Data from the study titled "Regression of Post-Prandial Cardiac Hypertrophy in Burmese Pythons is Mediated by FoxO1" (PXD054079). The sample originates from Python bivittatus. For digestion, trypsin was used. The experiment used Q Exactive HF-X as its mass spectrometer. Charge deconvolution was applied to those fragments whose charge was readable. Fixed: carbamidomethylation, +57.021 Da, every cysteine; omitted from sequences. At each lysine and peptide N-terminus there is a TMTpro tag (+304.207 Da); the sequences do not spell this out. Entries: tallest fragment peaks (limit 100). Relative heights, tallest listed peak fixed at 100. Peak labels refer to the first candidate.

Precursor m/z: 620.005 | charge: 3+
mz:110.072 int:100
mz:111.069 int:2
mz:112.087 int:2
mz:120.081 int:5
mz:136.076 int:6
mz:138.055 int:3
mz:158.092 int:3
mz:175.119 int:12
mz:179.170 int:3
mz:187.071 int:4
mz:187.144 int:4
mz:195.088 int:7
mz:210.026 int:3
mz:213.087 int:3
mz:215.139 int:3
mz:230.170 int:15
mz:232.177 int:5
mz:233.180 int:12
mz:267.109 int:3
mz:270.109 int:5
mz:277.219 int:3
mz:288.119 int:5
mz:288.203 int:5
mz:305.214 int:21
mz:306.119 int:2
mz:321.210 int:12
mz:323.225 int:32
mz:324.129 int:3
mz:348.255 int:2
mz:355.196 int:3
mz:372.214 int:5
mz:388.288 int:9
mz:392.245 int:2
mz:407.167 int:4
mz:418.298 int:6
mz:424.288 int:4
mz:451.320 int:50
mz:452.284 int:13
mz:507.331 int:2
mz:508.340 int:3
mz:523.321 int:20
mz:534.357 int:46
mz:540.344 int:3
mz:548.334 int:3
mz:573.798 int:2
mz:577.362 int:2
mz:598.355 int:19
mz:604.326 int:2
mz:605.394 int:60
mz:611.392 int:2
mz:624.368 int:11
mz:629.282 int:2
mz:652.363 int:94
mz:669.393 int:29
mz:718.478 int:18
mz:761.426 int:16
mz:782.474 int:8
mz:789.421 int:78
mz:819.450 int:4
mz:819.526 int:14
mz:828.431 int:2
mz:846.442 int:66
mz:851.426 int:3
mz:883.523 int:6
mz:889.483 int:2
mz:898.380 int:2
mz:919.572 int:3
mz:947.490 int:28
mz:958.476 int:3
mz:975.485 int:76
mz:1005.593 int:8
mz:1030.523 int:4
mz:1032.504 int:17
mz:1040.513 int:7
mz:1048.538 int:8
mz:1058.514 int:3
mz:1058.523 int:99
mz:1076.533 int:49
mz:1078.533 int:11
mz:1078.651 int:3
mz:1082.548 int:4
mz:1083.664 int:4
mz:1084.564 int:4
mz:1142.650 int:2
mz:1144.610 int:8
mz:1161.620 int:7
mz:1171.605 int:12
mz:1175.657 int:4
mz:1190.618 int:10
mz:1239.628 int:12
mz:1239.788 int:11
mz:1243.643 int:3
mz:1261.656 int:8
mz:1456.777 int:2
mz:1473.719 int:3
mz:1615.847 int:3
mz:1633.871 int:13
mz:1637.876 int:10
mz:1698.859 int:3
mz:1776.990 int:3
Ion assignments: y1 (451.320), y2 (598.355), y3 (669.393), y4 (782.474), y5 (883.523), b1 (452.284), b2 (523.321), b3 (652.363), b4 (789.421), b5 (846.442), b6 (975.485), b7 (1076.533), y2-CH4SO (534.357), y3-CH4SO (605.394), y4-CH4SO (718.478), y5-CH4SO (819.526), y7-CH4SO (1005.593), y8-CH4SO (1142.650), b5-H2O (828.431), b7-H2O (1058.523), b8-H2O (1171.605), a1 (424.288), a3 (624.368), a4 (761.426), a6 (947.490), a7 (1048.538), internal-GE (187.071), internal-TL-CO (187.144), internal-HG (195.088), internal-TL (215.139), internal-EH (267.109), internal-GET-H2O (270.109), internal-GET (288.119), internal-EHG-H2O (306.119), internal-EHG (324.129), imm(H) (110.072), imm(F) (120.081), intact tag (305.214)
Peptide: FAEHGETLAM[+15.9949]K, 99%
Molecular formula: C70[13C]14H134N16[15N]4O24S | Theoretical neutral mass: 1856.9952 Da | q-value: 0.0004 | Neutral mass: 1856.993 Da